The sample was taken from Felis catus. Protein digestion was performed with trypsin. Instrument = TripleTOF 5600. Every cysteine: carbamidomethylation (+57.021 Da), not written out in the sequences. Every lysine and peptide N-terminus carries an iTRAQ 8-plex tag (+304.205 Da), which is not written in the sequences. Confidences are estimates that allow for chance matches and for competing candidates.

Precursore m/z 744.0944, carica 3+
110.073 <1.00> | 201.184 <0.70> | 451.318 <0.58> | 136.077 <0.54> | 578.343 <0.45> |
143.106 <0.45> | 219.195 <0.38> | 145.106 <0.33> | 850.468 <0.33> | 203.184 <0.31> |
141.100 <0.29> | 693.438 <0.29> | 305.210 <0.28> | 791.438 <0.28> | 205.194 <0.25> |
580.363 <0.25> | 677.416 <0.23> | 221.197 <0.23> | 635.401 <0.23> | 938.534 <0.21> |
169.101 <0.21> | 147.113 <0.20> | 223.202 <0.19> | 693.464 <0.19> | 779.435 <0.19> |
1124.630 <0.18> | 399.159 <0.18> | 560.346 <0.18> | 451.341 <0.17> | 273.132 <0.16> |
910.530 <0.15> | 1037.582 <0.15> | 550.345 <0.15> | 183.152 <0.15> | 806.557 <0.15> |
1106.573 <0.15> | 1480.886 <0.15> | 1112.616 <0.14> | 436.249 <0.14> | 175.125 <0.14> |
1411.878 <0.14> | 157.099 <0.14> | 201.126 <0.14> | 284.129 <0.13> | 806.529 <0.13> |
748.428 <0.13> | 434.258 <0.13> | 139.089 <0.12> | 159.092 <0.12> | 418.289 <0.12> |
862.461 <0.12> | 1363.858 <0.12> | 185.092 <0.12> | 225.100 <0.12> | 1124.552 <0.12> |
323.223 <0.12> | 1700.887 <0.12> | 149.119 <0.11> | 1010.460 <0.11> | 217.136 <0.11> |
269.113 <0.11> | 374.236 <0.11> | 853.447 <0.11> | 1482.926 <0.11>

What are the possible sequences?
SSVVGGFVSHYLLEK
Match probability: 99%
Alternative assignments: n/a

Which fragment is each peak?
451.318 → y1
580.363 → y2
693.438 → y3
806.529 → y4
578.343 → b3
677.416 → b4
938.534 → b7
1037.582 → b8
1124.630 → b9
550.345 → a3
910.530 → a7
110.073 → imm. H
136.077 → imm. Y
305.210 → tag ion